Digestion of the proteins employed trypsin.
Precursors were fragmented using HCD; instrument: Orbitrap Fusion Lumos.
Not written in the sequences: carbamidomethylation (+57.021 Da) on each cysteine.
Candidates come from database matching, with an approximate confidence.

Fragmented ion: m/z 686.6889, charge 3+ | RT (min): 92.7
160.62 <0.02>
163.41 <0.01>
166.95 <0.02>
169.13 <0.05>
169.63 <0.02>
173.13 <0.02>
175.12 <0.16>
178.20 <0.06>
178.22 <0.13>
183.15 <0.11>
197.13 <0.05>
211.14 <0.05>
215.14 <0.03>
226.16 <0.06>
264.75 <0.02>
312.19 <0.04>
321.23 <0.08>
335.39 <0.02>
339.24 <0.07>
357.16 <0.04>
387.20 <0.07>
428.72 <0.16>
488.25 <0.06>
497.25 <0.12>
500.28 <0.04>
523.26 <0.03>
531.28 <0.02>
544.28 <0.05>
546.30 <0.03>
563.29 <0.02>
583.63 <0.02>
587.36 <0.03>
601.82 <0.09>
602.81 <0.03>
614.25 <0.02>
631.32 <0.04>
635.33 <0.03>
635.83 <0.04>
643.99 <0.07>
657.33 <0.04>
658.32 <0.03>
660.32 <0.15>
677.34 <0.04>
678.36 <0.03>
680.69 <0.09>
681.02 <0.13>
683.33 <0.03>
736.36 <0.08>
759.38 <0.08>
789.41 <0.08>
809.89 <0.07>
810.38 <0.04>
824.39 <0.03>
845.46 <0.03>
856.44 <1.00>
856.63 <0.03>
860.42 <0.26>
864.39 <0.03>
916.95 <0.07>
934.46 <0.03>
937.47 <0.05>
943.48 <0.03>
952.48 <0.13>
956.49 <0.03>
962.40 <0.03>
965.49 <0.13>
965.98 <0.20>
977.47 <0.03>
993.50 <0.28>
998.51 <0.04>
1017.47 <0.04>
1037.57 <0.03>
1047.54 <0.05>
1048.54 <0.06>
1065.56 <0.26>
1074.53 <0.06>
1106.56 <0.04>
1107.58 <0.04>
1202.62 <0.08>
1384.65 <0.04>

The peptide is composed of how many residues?
Peptide length = 17 residues.

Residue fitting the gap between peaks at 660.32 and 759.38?
The distance between the peaks is 99.06, which fits the residue mass of valine (V), 99.07.

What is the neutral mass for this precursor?
That works out to 2057.045 Da: (m/z − 1.00728) × 3.

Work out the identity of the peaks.
y1 at 175.12; y3 at 387.20; y4 at 500.28; y5 at 660.32; y6 at 759.38; y7 at 856.44; y7++ at 428.72; y8 at 993.50; y8++ at 497.25; y10++ at 635.33; y11 at 1384.65; y12++ at 736.36; y13++ at 809.89; y14++ at 860.42; y15++ at 916.95; y16++ at 965.49; y16+++ at 643.99; b2 at 226.16; b3 at 339.24; b5 at 587.36; b7 at 789.41; b8 at 952.48; b9 at 1065.56; b10 at 1202.62; b10++ at 601.82; y8-H2O++ at 488.25; y16-H2O++ at 956.49; b3-H2O at 321.23; b8-H2O at 934.46; b9-H2O at 1047.54; b9-NH3 at 1048.54; a9 at 1037.57; p-H2O+++ at 680.69; p-NH3+++ at 681.02; int PV-CO at 169.13; int PI-CO at 183.15; int PV at 197.13; int PI at 211.14; int IT at 215.14; int PIT at 312.19; y16++ M+1 at 965.98

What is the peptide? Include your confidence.
#1 KPITFSDYIHPVCLPDR, confident, 99%